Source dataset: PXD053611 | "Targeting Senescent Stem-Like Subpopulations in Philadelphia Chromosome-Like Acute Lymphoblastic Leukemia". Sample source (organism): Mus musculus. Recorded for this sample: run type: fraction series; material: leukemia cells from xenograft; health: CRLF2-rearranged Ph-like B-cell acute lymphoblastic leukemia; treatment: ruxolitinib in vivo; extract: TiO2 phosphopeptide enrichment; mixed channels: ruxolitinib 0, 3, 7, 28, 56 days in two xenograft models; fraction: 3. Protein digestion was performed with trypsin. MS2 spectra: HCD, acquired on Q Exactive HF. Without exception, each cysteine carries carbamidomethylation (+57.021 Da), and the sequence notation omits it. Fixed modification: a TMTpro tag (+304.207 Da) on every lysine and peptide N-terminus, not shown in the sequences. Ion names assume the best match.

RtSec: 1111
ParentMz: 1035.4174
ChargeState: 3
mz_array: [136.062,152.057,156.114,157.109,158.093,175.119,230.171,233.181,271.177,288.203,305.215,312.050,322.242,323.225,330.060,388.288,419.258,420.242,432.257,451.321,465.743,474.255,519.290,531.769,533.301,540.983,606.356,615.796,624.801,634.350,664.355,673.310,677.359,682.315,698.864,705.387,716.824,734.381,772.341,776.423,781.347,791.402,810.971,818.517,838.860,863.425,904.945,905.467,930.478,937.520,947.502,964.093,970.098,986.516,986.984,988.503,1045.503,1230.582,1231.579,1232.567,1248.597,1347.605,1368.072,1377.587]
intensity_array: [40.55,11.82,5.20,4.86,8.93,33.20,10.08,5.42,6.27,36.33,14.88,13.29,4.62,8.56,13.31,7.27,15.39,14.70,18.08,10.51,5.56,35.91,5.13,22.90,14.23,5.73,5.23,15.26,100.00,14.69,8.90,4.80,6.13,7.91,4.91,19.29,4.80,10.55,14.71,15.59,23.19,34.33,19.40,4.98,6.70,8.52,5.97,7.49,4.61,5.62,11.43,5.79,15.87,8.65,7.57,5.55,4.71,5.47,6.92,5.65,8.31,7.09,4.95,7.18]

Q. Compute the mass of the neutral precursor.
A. That works out to 3103.230 Da: (m/z − 1.00728) × 3.

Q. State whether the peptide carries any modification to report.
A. Yes (phosphorylation on T7 and phosphorylation on S12).

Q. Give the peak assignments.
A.
y1-H2O	157.109
y1-NH3	158.093
y1	175.119
y2-NH3	271.177
y2	288.203
tag ion	305.215
b1	419.258
y4	432.257
y10-NH3 2+	465.743
y10 2+	474.255
y5	519.290
y11 2+	531.769
b2	533.301
a3	606.356
y13-H2O 2+	615.796
y13 2+	624.801
b3	634.350
y14-H2O 2+	673.310
y7	677.359
y14 2+	682.315
b4	705.387
y15-H3PO4 2+	716.824
y8	734.381
b5	776.423
y16-H3PO4 2+	781.347
y9	791.402
y10-NH3	930.478
y10	947.502
y11-NH3	1045.503
y13-H2O	1230.582
y13-NH3	1231.579
y13	1248.597
b10-H3PO4	1347.605

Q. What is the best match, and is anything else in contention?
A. NNTAADT[Phospho]EDEES[Phospho]DGEDRGGGTSGSLR
Confidence: 95%
Other contenders: none close